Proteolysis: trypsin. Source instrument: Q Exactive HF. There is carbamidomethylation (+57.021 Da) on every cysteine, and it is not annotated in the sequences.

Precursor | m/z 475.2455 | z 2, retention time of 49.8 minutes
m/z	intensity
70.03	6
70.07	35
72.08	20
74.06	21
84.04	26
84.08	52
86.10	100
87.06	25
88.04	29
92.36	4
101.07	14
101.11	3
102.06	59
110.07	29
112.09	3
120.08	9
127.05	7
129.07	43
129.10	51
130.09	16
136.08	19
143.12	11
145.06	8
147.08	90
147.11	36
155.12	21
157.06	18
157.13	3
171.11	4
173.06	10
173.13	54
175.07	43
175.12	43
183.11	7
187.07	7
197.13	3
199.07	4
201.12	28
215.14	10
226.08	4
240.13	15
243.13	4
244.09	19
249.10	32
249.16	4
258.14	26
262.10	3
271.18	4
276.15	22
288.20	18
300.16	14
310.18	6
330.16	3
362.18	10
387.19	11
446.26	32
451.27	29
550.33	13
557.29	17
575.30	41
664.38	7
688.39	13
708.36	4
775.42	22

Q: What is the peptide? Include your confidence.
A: SSSIEGIEK
P(correct): 0.99

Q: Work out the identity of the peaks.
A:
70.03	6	unknown
70.07	35	unknown
72.08	20	unknown
74.06	21	unknown
84.04	26	E-H2O immonium
84.08	52	K-NH3 immonium
86.10	100	L/I immonium
87.06	25	unknown
88.04	29	unknown
92.36	4	unknown
101.07	14	unknown
101.11	3	K immonium
102.06	59	E immonium
110.07	29	unknown
112.09	3	unknown
120.08	9	unknown
127.05	7	unknown
129.07	43	unknown
129.10	51	y1-H2O
130.09	16	y1-NH3
136.08	19	unknown
143.12	11	unknown
145.06	8	unknown
147.08	90	a2
147.11	36	y1
155.12	21	unknown
157.06	18	b2-H2O
157.13	3	unknown
171.11	4	unknown
173.06	10	unknown
173.13	54	unknown
175.07	43	b2
175.12	43	unknown
183.11	7	unknown
187.07	7	unknown
197.13	3	unknown
199.07	4	unknown
201.12	28	unknown
215.14	10	unknown
226.08	4	unknown
240.13	15	unknown
243.13	4	unknown
244.09	19	b3-H2O
249.10	32	unknown
249.16	4	unknown
258.14	26	y2-H2O
262.10	3	b3
271.18	4	unknown
276.15	22	y2
288.20	18	unknown
300.16	14	internal-IEG
310.18	6	unknown
330.16	3	internal-SIE
362.18	10	unknown
387.19	11	internal-SIEG
446.26	32	y4
451.27	29	unknown
550.33	13	unknown
557.29	17	y5-H2O
575.30	41	y5
664.38	7	unknown
688.39	13	y6
708.36	4	unknown
775.42	22	y7

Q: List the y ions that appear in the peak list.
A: y1, y2, y4, y5, y6 and y7.